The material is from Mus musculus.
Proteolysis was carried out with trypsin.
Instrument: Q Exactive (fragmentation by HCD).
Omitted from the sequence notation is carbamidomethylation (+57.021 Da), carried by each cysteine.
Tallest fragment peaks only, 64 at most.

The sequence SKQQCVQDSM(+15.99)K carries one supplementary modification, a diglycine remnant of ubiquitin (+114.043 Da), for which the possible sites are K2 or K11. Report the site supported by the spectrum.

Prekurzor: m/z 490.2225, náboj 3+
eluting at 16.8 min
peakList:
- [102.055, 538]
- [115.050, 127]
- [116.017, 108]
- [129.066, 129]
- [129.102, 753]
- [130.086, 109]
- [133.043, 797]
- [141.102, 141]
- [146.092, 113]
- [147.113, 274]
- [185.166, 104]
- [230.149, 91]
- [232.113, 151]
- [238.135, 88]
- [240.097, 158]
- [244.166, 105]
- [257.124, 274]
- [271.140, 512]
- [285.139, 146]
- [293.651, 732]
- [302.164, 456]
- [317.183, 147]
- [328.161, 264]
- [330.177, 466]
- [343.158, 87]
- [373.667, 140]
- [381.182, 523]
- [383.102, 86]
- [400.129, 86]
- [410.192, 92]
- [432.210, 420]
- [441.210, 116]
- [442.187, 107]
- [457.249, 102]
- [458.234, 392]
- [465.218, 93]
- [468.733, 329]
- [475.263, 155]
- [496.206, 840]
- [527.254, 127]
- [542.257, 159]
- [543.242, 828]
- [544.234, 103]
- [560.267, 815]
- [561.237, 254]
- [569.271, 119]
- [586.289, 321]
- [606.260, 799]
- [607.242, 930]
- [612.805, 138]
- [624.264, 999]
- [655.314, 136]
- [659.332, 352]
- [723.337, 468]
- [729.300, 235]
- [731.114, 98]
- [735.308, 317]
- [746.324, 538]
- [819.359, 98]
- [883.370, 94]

Localized to K2: SK(+114.04)QQCVQDSM(+15.99)K. On the basis of b4^2 at 293.651, y4 at 496.206 and y5 at 624.264, the site that fits is K2, not K11.

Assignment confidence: very high
Annotation: y1 at 147.113; y3 at 381.182; y4 at 496.206; y5 at 624.264; y6 at 723.337; y7 at 883.370; y7^2 at 442.187; b2 at 330.177; b3 at 458.234; b4 at 586.289; b4^2 at 293.651; b5 at 746.324; b5^2 at 373.667; y1-H2O at 129.102; y1-NH3 at 130.086; y2-CH4SO at 230.149; y3-CH4SO at 317.183; y4-CH4SO at 432.210; y4-NH3^2 at 240.097; y5-CH4SO at 560.267; y5-H2O at 606.260; y5-NH3 at 607.242; y6-CH4SO at 659.332; y9-H2O^2 at 561.237; b3-NH3 at 441.210; b4-NH3 at 569.271; b4-NH3^2 at 285.139; b5-NH3 at 729.300; internal-QQ at 257.124; internal-VQD at 343.158; immonium C(cam) at 133.043